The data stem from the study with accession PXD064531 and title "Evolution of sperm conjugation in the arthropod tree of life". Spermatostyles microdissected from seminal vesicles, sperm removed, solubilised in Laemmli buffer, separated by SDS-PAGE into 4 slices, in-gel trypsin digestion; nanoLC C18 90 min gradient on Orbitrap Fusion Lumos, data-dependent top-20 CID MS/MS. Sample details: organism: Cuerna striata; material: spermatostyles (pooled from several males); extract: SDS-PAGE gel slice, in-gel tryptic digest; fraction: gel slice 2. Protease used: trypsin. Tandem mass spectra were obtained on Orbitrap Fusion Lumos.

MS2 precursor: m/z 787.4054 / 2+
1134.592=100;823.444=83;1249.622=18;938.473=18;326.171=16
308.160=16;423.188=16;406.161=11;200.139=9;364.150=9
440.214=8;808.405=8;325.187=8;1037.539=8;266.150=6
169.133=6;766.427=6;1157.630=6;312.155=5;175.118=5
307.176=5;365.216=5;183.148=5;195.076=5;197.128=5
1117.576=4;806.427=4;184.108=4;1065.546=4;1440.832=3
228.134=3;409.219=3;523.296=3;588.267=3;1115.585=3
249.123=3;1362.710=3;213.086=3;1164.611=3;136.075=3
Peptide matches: {"NPLDPVDGPFIFSR": 0.99}
Modified residues: none
Explained intensity: 80%
Source protein: LRRCT domain-containing protein (g.28857, A0A1B6FJK1)
Neutral mass: 1572.796 Da
Ions assigned: [(169.133, "int PV-CO"), (175.118, "y1"), (184.108, "a2"), (195.076, "b2-NH3"), (197.128, "int PV"), (213.086, "int DP"), (307.176, "b3-H2O"), (308.160, "b3-NH3"), (312.155, "int DPV"), (325.187, "b3"), (326.171, "int PLD"), (409.219, "y3"), (423.188, "b4-NH3"), (440.214, "b4"), (766.427, "y6"), (806.427, "y7-NH3"), (823.444, "y7"), (938.473, "y8"), (1037.539, "y9"), (1117.576, "y10-NH3"), (1134.592, "y10"), (1249.622, "y11"), (1362.710, "y12")]